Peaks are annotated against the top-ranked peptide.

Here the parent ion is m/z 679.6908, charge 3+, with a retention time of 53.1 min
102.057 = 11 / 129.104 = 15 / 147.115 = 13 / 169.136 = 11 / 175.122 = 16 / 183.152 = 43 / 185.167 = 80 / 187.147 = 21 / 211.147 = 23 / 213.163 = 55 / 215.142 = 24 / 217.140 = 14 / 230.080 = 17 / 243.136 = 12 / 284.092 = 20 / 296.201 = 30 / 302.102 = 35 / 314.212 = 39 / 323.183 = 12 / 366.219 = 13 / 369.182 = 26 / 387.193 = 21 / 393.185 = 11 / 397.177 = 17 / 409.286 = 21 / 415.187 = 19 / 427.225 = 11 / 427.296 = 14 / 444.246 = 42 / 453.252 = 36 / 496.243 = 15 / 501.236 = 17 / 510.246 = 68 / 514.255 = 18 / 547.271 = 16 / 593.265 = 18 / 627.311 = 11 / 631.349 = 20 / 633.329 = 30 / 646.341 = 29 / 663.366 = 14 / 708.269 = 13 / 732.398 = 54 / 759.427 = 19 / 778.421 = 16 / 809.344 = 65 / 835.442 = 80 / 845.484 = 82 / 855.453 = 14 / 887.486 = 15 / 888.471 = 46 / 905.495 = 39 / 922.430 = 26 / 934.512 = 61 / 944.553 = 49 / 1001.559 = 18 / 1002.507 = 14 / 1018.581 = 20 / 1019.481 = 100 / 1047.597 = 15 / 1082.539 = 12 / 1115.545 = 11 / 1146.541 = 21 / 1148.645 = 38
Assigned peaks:
y1+ +K: 147.115
y3+ +MD: 393.185
y5+ +AE: 593.265
y7+ +TD: 809.344
y8+ +L: 922.430
y9+ +P: 1019.481
y9++: 510.246
b6+: 663.366
b8+ +IE: 905.495
b8++: 453.252
b9+ +I: 1018.581
b16++: 888.471
y1-H2O+: 129.104
y9-H2O++: 501.236
y10-NH3+: 1115.545
b5-NH3+: 547.271
b6-NH3+: 646.341
b6-H2O++: 323.183
b7-NH3+: 759.427
b8-H2O+: 887.486
b8-H2O++: 444.246
b9-NH3+: 1001.559
internal PLTD: 427.225
internal PLTDAE: 627.311
immonium E: 102.057
Proposed peptide: QGIQHVIEIPLTDAEMDK
Match confidence: 99%
Modifications: none
Chemical formula: C88H145N23O30S
Calculated mass: 2036.0248 Da
Error: +12.6 ppm
Explained intensity: 38%
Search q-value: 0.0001
Neutral mass: 2036.051 Da

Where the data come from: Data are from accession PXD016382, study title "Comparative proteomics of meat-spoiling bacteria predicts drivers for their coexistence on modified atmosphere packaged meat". Experimental condition: material: bacterial cells; medium: meat simulation medium; time: exponential growth phase. Proteins were cut into peptides with trypsin. Which instrument and fragmentation? Q Exactive HF-X and HCD.